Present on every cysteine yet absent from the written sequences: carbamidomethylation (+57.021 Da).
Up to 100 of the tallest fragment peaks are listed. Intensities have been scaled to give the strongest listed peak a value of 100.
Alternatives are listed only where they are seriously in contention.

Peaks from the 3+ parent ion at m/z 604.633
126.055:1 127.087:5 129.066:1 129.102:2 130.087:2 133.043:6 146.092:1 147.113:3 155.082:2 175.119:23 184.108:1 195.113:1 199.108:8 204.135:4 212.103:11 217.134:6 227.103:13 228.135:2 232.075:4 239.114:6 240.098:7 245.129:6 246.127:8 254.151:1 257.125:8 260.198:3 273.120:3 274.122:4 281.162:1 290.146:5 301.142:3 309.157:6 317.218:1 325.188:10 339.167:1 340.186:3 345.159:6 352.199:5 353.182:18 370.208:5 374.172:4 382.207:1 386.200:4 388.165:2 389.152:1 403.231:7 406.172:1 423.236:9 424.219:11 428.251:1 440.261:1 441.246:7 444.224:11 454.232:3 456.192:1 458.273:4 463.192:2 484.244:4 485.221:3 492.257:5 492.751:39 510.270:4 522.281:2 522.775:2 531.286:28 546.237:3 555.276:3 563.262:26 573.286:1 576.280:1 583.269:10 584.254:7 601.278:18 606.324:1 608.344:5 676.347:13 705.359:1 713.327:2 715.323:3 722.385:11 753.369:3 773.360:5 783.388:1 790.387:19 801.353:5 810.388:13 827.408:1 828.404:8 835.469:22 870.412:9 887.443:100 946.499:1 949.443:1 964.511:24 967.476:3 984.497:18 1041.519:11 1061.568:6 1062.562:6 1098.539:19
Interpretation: QQIACIGGPPNICLDR
Confidence: near certain, 99%
PTMs: only the fixed ones | Monoisotopic mass: 1810.8818 Da | Matched intensity: 71% | Bond coverage: 14 of 15 | Source protein: Signal transducer and activator of transcription 3 (STAT3, P40763) | Location: 247-262 | Organism: Homo sapiens
Peak identities: internal GP-CO (127.087), imm(C(cam)) (133.043), internal GP (155.082), y1 (175.119), internal PN-CO (184.108), internal PP (195.113), internal PN (212.103), internal NI (228.135), internal AC (232.075), b2-H2O (239.114), b2-NH3 (240.098), internal CI-CO (246.127), b2 (257.125), y2-NH3 (273.120), internal CI (274.122), y2 (290.146), internal PPN (309.157), internal PNI (325.188), internal IAC (345.159), b3-H2O (352.199), b3-NH3 (353.182), b3 (370.208), y3-NH3 (386.200), internal NIC (388.165), internal CLD (389.152), y3 (403.231), b4-H2O (423.236), b4-NH3 (424.219), b4 (441.246), y7^2 (444.224), internal PNIC (485.221), y8^2 (492.751), y4-NH3 (546.237), y4 (563.262), a5 (573.286), b5-H2O (583.269), b5-NH3 (584.254), b5 (601.278), y5 (676.347), internal PNICLD (713.327), b7-H2O (753.369), y6-NH3 (773.360), y6 (790.387), b8-H2O (810.388), b8 (828.404), y7-NH3 (870.412), y7 (887.443), y8-NH3 (967.476), y8 (984.497), y9 (1041.519), y10 (1098.539)

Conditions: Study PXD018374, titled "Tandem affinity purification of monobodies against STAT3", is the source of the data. The sample material stems from Homo sapiens. Acquired on Q Exactive.